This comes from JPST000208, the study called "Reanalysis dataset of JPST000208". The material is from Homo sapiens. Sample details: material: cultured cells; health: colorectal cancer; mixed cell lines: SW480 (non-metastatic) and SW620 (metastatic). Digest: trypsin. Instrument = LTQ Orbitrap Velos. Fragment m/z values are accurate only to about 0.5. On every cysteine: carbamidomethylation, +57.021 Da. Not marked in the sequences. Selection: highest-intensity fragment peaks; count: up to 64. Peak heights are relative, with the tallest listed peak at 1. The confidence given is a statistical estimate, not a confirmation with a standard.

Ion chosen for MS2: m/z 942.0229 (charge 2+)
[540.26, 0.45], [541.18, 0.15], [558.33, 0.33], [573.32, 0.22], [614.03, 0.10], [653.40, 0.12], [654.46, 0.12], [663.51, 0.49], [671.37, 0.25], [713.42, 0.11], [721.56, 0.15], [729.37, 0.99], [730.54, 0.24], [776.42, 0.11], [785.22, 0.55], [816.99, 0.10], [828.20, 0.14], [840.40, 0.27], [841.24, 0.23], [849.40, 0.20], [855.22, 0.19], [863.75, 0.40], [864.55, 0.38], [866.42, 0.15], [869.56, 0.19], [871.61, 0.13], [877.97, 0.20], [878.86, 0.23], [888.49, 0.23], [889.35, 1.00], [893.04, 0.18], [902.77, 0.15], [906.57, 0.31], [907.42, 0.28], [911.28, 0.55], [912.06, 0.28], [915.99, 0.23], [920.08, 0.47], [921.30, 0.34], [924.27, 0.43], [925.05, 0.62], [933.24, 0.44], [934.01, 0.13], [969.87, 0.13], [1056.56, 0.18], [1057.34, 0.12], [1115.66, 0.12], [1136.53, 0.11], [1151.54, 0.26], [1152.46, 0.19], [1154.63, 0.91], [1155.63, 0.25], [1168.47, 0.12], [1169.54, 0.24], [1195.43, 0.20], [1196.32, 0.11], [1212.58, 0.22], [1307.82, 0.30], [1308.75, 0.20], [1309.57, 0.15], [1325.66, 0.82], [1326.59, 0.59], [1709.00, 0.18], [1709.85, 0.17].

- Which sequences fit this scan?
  {"KGEKDIPGLTDTTVPRR": 0.99}

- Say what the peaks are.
  b5-H2O 540.26 | b5 558.33 | b6-H2O 653.40 | b6-NH3 or y12-H2O++ 654.46 | y12++ 663.51 | b6 671.37 | y6 729.37 | y6 M+1 730.54 | y14++ 785.22 | y15++ 849.40 | y16++ 877.97 | p-H2O++ 933.24 | y10 1115.66 | b11-H2O 1136.53 | b11 1154.63 | b11 M+1 1155.63 | y11 1212.58 | y12 1325.66 | y12 M+1 1326.59 | b16 1709.00 | b16 M+1 1709.85